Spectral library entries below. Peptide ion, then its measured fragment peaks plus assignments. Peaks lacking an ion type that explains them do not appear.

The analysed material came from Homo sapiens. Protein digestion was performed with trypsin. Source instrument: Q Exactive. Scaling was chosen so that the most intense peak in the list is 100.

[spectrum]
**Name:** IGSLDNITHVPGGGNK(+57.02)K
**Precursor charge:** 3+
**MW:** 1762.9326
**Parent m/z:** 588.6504
#, m/z (Th), norm. int., label
1, 110.071, 17, immonium H
2, 129.102, 17, y1-H2O
3, 143.118, 11, a2
4, 147.113, 7, y1
5, 171.113, 33, b2
6, 173.128, 13, internal-SL-CO
7, 201.123, 7, internal-SL
8, 240.134, 11, b3-H2O
9, 258.145, 15, b3
10, 332.228, 5, y2
11, 338.181, 5, internal-THV
12, 343.161, 6, internal-LDN
13, 357.698, 29, y7^2
14, 476.250, 5, b9^2
15, 526.287, 7, y10^2
16, 560.315, 6, y5
17, 568.282, 5, internal-PGGGNK(+57.02)
18, 617.336, 12, y6
19, 639.848, 14, y12^2
20, 697.362, 30, y13^2
21, 714.388, 100, y7
22, 753.903, 10, y14^2
23, 797.419, 23, y15^2
24, 813.456, 11, y8
25, 816.925, 10, y16-H2O^2
26, 817.422, 15, y16-NH3^2
27, 825.930, 59, y16^2
28, 950.516, 9, y9
29, 1051.562, 14, y10
Confidence in the match: 0.90